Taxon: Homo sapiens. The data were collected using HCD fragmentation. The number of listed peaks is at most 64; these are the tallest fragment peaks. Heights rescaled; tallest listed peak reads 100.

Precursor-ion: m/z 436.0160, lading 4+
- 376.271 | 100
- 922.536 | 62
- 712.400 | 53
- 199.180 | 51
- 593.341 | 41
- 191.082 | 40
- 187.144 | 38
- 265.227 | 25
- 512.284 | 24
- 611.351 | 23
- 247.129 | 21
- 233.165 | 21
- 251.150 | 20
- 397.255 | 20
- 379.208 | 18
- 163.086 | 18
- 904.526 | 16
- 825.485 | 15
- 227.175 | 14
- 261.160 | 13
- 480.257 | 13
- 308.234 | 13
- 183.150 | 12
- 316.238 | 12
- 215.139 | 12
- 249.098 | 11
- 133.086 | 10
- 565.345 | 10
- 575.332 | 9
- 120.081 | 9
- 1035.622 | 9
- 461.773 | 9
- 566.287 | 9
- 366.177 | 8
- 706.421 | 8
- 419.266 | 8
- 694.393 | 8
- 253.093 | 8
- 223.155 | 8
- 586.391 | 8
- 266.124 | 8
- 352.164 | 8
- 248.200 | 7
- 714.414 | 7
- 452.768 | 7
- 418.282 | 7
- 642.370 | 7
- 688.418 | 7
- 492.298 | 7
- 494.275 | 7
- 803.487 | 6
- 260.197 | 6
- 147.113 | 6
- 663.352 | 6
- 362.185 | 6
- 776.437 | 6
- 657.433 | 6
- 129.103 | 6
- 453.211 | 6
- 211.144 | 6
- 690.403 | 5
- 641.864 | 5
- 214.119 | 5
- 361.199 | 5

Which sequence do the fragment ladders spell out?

The precursor ion at m/z 436.0160 carries charge 4+, so its neutral mass is 1740.035 Da.

y fragments, read from the C-terminus, starting with one water and one proton (19.018):
y1 147.113: +128.095 = K
y2 260.197: +113.084 = L/I
y3 397.255: +137.058 = H
y4 512.284: +115.029 = D
y5 611.351: +99.067 = V
y6 712.400: +101.049 = T
y7 825.485: +113.085 = L/I
y8 922.536: +97.051 = P
y9 1035.622: +113.086 = L/I
What remains between the final y ion and the whole peptide (MH+)? 705.42 = residues left unassigned

b series, N-terminal residue first, counted from a proton (1.007):
b2 227.175: +226.168 = tentatively L/I + L/I
b ion 706.421: +479.246 = residues left unassigned

From these steps alone: [gap 226.168][gap 479.246]LPLTVDHLK. L = Leu or Ile.

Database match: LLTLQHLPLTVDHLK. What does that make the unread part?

LL weighs 226.168, for the gap of 226.168.
TLQH weighs 479.249, for the gap of 479.246.
Total: 1740.030 Da calculated, 1740.035 Da from the precursor.

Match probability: 99%
Annotation: y8 922.54, y6 712.40, a2 199.18, y5-H2O 593.34, internal LT-CO 187.14, y4 512.28, y5 611.35, internal HL 251.15, y3 397.26, internal LQH 379.21, y8-H2O 904.53, y7 825.49, b2 227.18, internal TLQH 480.26, internal LP-CO 183.15, internal LT 215.14, y9 1035.62, y8^2 461.77, internal DHL 366.18, b6 706.42, y6-H2O 694.39, internal DH 253.09, internal HL-CO 223.16, internal QH 266.12, internal VDH 352.16, y8-H2O^2 452.77, y11-H2O^2 isotope 642.37, b6-H2O 688.42, y4-H2O 494.28, y2 260.20, y1 147.11, y1-H2O 129.10, internal TVDH 453.21, internal LP 211.14, y11-H2O^2 641.86